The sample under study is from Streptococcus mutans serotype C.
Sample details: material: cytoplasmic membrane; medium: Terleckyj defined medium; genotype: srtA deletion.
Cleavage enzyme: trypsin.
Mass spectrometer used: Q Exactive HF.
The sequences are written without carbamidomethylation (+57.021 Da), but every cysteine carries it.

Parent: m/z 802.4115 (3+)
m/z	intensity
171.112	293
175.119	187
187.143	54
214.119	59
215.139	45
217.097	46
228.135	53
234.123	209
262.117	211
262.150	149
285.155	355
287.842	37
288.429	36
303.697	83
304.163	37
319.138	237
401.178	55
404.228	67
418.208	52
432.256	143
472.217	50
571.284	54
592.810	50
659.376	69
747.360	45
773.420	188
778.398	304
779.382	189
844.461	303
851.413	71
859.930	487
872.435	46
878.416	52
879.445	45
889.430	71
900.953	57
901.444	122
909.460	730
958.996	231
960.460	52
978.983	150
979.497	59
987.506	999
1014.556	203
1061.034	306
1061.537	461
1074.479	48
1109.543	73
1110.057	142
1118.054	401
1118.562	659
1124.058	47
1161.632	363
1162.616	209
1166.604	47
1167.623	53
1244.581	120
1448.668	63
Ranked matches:
- AVNFGVVYGISDFGLANNLGISR with a sodium ion in place of a proton (+21.982 Da) (unlocalised), probable
Source protein: DNA polymerase I (polA, A0AAX1K1A8)
Peak assignments:
  171.112 b2
  175.119 y1
  214.119 VN internal
  228.135 NL internal
  234.123 NF-CO internal
  262.117 NF internal
  262.150 y2
  285.155 b3
  304.163 FGV internal
  319.138 NFG internal
  418.208 VNFG internal
  432.256 y4
  472.217 b5-NH3
  571.284 b6-NH3
  659.376 y6
  773.420 y7
  778.398 y15²⁺
  844.461 y8
  851.413 y16-NH3²⁺
  859.930 y16²⁺
  900.953 y17-NH3²⁺
  909.460 y17²⁺
  958.996 y18²⁺
  978.983 y19-NH3²⁺
  987.506 y19²⁺
  1014.556 y10
  1061.034 y20²⁺
  1061.537 y20²⁺ M+1
  1109.543 y21-NH3²⁺
  1118.054 y21²⁺
  1118.562 y21²⁺ M+1
  1161.632 y11
  1244.581 b12
  1448.668 b14